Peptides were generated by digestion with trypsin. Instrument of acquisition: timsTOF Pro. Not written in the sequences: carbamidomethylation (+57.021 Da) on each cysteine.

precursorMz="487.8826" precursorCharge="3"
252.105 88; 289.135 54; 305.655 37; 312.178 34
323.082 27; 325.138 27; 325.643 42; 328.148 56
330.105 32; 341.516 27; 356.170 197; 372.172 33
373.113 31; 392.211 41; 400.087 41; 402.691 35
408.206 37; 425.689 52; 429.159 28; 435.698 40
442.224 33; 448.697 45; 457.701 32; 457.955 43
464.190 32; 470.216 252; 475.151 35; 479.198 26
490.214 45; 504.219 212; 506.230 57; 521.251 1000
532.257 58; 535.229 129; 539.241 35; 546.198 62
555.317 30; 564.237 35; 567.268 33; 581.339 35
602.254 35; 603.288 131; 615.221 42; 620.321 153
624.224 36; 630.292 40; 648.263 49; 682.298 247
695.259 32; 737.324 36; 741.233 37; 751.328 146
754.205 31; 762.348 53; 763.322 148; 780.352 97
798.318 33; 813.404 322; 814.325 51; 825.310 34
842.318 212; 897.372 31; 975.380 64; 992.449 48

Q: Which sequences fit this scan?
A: FAHNPDCVNTMR
Confidence: 99%

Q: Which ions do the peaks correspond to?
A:
- y4, 521.251
- y5, 620.321
- y6, 780.352
- b3, 356.170
- b4, 470.216
- b5, 567.268
- b6, 682.298
- b7, 842.318
- y2-NH3, 289.135
- y4-NH3, 504.219
- y5-NH3, 603.288
- y6-H2O, 762.348
- y6-NH3, 763.322
- a4, 442.224
- internal-HNPD, 464.190

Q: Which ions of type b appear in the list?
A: b3, b4, b5, b6 and b7.